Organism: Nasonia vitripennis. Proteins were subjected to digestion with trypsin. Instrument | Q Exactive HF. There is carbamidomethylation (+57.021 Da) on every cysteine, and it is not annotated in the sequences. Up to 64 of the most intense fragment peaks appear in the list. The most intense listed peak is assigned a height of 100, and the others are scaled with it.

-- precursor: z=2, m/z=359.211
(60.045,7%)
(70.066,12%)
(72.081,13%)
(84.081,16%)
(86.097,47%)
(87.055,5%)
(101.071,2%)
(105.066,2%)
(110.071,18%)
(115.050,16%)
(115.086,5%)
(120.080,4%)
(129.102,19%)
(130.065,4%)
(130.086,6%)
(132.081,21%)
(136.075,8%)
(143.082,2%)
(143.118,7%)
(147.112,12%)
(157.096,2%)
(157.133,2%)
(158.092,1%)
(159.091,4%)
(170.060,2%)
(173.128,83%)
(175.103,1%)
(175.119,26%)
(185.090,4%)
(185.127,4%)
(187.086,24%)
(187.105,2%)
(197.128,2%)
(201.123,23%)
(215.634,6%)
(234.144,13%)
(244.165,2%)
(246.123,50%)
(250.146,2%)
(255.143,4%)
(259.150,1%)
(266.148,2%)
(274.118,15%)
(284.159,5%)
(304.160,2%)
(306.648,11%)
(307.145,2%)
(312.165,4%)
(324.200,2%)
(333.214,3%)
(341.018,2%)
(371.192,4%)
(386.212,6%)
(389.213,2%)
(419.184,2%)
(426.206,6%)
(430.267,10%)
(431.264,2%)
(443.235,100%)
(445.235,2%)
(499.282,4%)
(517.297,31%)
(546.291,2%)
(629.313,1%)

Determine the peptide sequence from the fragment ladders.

Given a precursor m/z of 359.211 and a charge of 2+, the neutral mass equals 716.407 Da.

y-ion ladder, read starting at the C-terminus, from H2O plus a proton (19.018):
y1 147.112: +128.094 = K
y2 234.144: +87.032 = S
y3 333.214: +99.070 = V
y4 430.267: +97.053 = P
y5 517.297: +87.030 = S
From the final y ion to the whole peptide (MH+): 200.12 = a gap, perhaps L/I + S, or T + V

So far the sequence reads (200.12 Da)SPVSK, with masses in place of the unread parts.

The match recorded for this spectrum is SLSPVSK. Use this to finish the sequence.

The gap of 200.12 is SL, calculated 200.116.
Whole peptide: calculated 716.407 Da, measured 716.407.

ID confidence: near certain
Matched peaks: a1 at 60.045 | imm. P at 70.066 | imm. V at 72.081 | imm. K-NH3 at 84.081 | imm. L/I at 86.097 | y1-H2O at 129.102 | y1-NH3 at 130.086 | y1 at 147.112 | a2 at 173.128 | b2 at 201.123 | y4^2 at 215.634 | y2 at 234.144 | y5-H2O^2 at 250.146 | y5^2 at 259.150 | internal SPV-H2O at 266.148 | internal SPV at 284.159 | y3 at 333.214 | internal SPVS at 371.192 | y4 at 430.267 | y5-H2O at 499.282 | y5 at 517.297